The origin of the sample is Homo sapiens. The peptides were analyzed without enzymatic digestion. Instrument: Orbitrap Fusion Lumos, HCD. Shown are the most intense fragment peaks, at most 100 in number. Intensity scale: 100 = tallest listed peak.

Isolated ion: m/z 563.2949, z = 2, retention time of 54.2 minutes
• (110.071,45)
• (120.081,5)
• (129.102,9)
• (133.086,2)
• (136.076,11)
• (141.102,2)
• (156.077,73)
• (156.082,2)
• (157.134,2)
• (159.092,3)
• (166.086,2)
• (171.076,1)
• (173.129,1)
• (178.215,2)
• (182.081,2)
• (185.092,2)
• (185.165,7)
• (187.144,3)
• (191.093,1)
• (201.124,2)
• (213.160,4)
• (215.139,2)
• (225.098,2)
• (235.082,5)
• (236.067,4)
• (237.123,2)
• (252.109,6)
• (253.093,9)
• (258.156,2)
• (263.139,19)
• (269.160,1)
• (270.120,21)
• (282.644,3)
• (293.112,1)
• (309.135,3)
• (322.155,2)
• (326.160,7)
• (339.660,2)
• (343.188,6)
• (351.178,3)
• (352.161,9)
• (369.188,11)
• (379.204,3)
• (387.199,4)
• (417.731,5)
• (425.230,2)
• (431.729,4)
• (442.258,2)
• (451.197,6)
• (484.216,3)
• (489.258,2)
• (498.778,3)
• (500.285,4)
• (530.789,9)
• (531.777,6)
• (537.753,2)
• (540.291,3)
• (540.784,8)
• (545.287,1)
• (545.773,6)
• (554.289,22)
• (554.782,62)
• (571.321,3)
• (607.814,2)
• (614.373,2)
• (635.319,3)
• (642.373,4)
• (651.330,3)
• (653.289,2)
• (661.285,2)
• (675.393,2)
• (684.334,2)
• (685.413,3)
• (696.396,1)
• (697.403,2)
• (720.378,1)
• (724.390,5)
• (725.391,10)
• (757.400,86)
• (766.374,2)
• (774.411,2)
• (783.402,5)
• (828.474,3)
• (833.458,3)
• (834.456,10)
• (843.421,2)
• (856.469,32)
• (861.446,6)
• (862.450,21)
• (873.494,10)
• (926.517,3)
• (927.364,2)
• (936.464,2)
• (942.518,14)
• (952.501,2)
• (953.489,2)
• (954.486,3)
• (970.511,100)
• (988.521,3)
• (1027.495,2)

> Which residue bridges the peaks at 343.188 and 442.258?
For a gap of 99.070, the match is valine (V), with residue mass 99.068.

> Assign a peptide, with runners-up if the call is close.
WRVSLDVNH
Match confidence: 99%

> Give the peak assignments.
110.071,H immonium
156.077,y1
159.092,W immonium
173.129,int(SL-CO)
201.124,int(SL)
252.109,y2-H2O
253.093,y2-NH3
270.120,y2
326.160,b2-NH3
343.188,b2
351.178,y3-H2O
352.161,y3-NH3
369.188,y3
379.204,b6++
425.230,b3-NH3
442.258,b3
484.216,y4
554.289,prec-H2O++
554.782,prec-NH3++
614.373,a5
642.373,b5
684.334,y6
757.400,b6
766.374,y7-NH3
783.402,y7
828.474,a7
856.469,b7
942.518,a8
952.501,b8-H2O
953.489,b8-NH3
970.511,b8

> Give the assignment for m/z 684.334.
Ion y6 is the peak at m/z 684.334: the last 6 residues (SLDVNH), charge 1+.

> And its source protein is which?
Heat shock protein beta-1 (HSPB1, P04792), residues 95 to 103.